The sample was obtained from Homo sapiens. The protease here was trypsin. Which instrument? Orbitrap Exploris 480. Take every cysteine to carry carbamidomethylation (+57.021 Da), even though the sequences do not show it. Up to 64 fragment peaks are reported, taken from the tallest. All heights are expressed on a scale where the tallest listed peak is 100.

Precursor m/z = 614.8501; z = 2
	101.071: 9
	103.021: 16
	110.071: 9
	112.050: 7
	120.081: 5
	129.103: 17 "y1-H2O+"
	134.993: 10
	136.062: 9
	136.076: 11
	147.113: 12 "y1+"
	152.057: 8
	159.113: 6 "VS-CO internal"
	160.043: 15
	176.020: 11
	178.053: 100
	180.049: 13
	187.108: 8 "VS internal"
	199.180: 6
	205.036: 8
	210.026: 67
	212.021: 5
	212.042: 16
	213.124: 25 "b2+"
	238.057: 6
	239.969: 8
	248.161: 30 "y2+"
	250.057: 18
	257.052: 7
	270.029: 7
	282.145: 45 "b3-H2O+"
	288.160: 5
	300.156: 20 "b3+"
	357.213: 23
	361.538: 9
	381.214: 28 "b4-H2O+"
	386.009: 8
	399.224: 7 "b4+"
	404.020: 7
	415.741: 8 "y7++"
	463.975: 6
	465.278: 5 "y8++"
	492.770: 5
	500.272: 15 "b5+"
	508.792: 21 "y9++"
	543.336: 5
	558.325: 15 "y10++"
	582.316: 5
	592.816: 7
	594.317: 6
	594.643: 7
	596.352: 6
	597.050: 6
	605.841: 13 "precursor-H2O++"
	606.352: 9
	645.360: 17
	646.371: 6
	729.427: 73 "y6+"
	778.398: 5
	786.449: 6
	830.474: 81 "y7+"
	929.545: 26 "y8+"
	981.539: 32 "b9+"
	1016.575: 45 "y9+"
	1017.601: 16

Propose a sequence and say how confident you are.
(ac)-AVSVTPIRDTK (0.99)